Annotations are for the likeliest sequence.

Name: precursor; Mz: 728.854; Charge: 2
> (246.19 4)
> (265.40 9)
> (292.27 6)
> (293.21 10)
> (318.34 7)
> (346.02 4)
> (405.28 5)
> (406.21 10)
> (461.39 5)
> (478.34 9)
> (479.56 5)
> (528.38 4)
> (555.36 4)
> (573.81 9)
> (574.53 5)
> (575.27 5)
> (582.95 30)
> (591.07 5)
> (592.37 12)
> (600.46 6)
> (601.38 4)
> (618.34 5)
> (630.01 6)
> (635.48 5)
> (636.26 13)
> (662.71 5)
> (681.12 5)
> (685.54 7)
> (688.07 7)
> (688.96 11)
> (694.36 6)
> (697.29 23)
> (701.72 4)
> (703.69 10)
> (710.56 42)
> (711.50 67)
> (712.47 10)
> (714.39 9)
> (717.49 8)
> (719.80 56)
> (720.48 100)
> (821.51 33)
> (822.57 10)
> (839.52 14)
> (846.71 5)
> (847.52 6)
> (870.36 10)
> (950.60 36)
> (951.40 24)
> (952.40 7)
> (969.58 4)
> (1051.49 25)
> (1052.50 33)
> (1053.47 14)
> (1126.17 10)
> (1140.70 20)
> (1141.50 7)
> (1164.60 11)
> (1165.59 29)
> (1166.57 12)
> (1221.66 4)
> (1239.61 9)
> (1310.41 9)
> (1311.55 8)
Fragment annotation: 478.34 -> y4, 592.37 -> y5 +N, 720.48 -> y6 +Q, 821.51 -> y7 +T, 950.60 -> y8 +E, 1051.49 -> y9 +T, 1164.60 -> y10 +L, 582.95 -> y10^2, 293.21 -> b2 +YQ[Deamidated], 406.21 -> b3 +L, 636.26 -> b5 +TE, 1239.61 -> b10, 1310.41 -> b11 +A, 461.39 -> y4-NH3, 575.27 -> y5-NH3, 573.81 -> y10-H2O^2, 618.34 -> b5-H2O, 847.52 -> b7-H2O, 1221.66 -> b10-H2O, 719.80 -> p-H2O^2, 822.57 -> y7 isotope, 951.40 -> y8 isotope, 1311.55 -> b11 isotope
ID: YQ[Deamidated]LTETQNM[Oxidation]IAK
Confidence: 0.95
Elemental formula: C62H101N15O23S
Source protein: Phosphoribosylformylglycinamidine synthase (SAMN02745229_03150, A0A1M6BFQ8)
Organism: Butyrivibrio fibrisolvens
Precursor neutral mass: 1455.693 Da
Order taken from the database: Y1-Q2, M9-I10

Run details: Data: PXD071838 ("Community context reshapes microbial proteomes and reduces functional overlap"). The digest was prepared with trypsin. Method used for fragmentation: CID. The fragment scans are low resolution (about ±0.5 m/z).